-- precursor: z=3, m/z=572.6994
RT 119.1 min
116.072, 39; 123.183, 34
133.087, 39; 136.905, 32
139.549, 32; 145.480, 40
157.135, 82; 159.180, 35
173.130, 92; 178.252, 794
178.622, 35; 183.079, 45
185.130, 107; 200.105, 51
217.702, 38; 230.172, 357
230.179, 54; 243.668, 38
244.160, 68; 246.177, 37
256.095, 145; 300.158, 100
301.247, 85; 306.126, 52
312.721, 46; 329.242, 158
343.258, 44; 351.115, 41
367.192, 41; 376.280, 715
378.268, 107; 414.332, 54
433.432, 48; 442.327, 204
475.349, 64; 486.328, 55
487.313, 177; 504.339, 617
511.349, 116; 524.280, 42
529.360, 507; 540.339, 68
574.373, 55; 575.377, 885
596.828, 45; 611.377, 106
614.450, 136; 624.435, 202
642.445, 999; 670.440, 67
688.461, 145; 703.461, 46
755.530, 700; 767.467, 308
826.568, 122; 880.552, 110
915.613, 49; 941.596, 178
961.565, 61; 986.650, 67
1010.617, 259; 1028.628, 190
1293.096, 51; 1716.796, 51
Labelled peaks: 376.280 -> y1 +K[TMT6plex]; 504.339 -> y2 +Q; 575.377 -> y3 +A; 688.461 -> y4 +L; 961.565 -> y7 +ADS; 329.242 -> b1 +[TMT6plex]-V; 442.327 -> b2 +I; 529.360 -> b3 +S; 642.445 -> b4 +I; 755.530 -> b5 +L; 826.568 -> b6 +A; 941.596 -> b7 +D; 1028.628 -> b8 +S; 486.328 -> y2-H2O; 487.313 -> y2-NH3; 244.160 -> y2-NH3++; 511.349 -> b3-H2O; 624.435 -> b4-H2O; 1010.617 -> b8-H2O; 301.247 -> a1; 414.332 -> a2; 614.450 -> a4; 157.135 -> internal-LA-CO; 185.130 -> internal-LA; 200.105 -> internal-AQ; 300.158 -> internal-LAD; 230.172 -> intact tag
What it could be:
* [TMT6plex]-VISILADSLAQK[TMT6plex] | 99%
Mods: a TMT 6/10/11-plex tag on the N-terminus and a TMT 6/10/11-plex tag on K12; Chemical formula: C72[13C]8H140N16[15N]2O22; Monoisotopic mass: 1715.0599 Da; Error: +9.6 ppm; Share of listed intensity explained: 71%; Bonds covered: 11 of 11; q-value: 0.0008; Precursor neutral mass: 1715.076 Da; Residues the ladder does not order: none

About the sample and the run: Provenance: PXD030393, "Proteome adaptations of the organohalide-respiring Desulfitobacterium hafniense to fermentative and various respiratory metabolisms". The sample was sourced from Desulfitobacterium hafniense DCB-2. The sample: strain: DCB-2; material: cells; extract: OFF-Gel peptide fraction; fraction: 06. Protease used: trypsin. Spectra were recorded on Orbitrap Fusion Lumos using HCD fragmentation.